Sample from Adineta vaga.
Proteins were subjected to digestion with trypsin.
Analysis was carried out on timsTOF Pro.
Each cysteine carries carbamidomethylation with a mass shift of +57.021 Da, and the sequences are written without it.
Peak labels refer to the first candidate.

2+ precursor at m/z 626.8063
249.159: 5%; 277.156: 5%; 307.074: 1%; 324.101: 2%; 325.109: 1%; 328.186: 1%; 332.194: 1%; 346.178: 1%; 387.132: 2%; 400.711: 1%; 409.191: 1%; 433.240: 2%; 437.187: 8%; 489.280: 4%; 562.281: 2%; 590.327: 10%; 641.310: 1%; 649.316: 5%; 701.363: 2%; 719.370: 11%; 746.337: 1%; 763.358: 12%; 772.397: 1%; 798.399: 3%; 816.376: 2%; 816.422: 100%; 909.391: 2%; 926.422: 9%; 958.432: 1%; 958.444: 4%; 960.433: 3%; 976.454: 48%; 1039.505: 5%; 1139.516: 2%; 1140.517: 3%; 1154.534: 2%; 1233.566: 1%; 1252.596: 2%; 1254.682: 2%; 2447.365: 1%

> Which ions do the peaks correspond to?
489.28 → y(4)+
590.33 → y(5)+ +T
719.37 → y(6)+ +E
816.42 → y(7)+ +P
976.45 → y(8)+ +C
1139.52 → y(9)+ +Y
277.16 → b(2)+ +IY
437.19 → b(3)+ +C
701.36 → y(6)-H2O+
958.44 → y(8)-H2O+
249.16 → a(2)+
409.19 → a(3)+
1252.60 → precursor+
324.10 → internal YC
387.13 → internal CPE

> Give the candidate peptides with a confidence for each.
IYCPETSQVR - 99%